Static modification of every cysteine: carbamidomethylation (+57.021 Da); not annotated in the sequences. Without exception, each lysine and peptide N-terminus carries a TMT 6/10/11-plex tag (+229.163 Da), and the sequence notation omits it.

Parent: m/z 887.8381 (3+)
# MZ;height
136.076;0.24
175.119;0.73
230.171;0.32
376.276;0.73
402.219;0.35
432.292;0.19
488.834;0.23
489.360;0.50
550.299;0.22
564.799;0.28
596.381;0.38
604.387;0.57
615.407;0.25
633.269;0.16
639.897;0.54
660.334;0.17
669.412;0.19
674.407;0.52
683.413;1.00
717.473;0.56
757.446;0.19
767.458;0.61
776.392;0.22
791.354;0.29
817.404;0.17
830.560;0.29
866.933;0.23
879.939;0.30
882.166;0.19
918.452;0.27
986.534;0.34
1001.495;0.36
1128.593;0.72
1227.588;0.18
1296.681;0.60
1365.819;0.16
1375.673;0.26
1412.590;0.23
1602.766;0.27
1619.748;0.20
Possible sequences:
* KYLLSQSSPAPLTAAEEELR	90%
Modified residues: only the fixed ones
Calculated mass: 2660.4791 Da
Error: +5.0 ppm
Matched intensity: 50%
Bonds covered: 9 of 19
Species: Rattus norvegicus
Stretches of unproven order: K1-L3, S5-Q6, P9-A10, P11-L12, A14-L19
Annotation:
ion	m/z
Y immonium	136.076
y1	175.119
intact tag	230.171
b3^2	432.292
b4^2	488.834
y10^2	564.799
b6^2	596.381
b7^2	639.897
b8-H2O^2	674.407
b8^2	683.413
b10^2	767.458
y7	817.404
parent-NH3^3	882.166
y8	918.452
y10	1128.593
y12	1296.681
b8	1365.819

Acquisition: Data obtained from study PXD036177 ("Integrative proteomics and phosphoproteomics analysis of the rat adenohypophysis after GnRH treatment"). Sample origin: Rattus norvegicus. Experimental condition: material: adenohypophysis; multiplexed conditions: negative control and GnRH (gonadorelin) treated. Digest: trypsin. Fragmentation: HCD; instrument: Q Exactive HF.